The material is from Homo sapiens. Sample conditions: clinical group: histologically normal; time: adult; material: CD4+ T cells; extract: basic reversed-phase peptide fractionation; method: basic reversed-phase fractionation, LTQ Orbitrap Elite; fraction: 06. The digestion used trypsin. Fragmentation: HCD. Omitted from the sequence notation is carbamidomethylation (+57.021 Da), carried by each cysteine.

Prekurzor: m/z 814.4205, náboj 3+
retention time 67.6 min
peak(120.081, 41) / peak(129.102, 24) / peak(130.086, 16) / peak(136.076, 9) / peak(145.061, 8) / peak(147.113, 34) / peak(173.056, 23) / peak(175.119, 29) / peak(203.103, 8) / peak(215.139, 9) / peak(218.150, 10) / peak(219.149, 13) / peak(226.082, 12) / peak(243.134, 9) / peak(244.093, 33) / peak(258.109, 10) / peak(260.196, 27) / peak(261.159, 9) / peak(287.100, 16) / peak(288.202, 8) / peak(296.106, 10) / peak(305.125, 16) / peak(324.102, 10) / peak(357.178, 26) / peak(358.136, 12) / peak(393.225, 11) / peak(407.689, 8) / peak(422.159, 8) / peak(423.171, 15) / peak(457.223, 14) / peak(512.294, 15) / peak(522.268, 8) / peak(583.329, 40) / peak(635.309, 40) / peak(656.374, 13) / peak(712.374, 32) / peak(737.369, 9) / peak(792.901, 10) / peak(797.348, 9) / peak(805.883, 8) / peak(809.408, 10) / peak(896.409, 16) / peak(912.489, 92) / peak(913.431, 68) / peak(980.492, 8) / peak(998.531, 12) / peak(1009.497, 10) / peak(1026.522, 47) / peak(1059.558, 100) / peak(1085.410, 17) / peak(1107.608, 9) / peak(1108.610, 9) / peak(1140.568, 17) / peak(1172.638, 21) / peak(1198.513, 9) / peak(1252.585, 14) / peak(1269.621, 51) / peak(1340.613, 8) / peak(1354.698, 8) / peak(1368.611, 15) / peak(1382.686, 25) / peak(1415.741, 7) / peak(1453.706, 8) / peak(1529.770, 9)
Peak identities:
* 1059.558 = y9
* 912.489 = y8
* 913.431 = b7
* 1269.621 = b10
* 1026.522 = b8
* 120.081 = F immonium
* 635.309 = b10++
* 583.329 = y5
* 244.093 = int. NE
* 712.374 = y6
* 175.119 = y1
* 357.178 = int. QEV
* 1382.686 = b11
* 173.056 = b1
* 1172.638 = y10
* 1140.568 = b9
* 896.409 = b7-NH3
* 512.294 = y4
* 1252.585 = b10-NH3
* 457.223 = b7++
* 226.082 = int. NE-H2O
* 998.531 = a8
* 1009.497 = b8-NH3
* 258.109 = int. QE
* 1529.770 = b12
* 797.348 = b6-NH3
* 215.139 = int. EL-CO
* 261.159 = int. LF
* 243.134 = int. EL
* 288.202 = y2
* 407.689 = b6++
* 1354.698 = a11
* 145.061 = a1
* 1415.741 = y12
Sequence: [+43.0058]-EIDRQEVINELFVTEASHLR
Confidence in the match: 99%
Alternative assignments: none
Mods: carbamylation on the N-terminus
Chemical formula: C105H169N31O36
Calculated monoisotopic mass: 2440.2347 Da
Precursor error: +2.1 ppm
Cleavages seen: 13 of 19
Species: Homo sapiens
Order taken from the database: I2-E6, V13-T14, S17-H18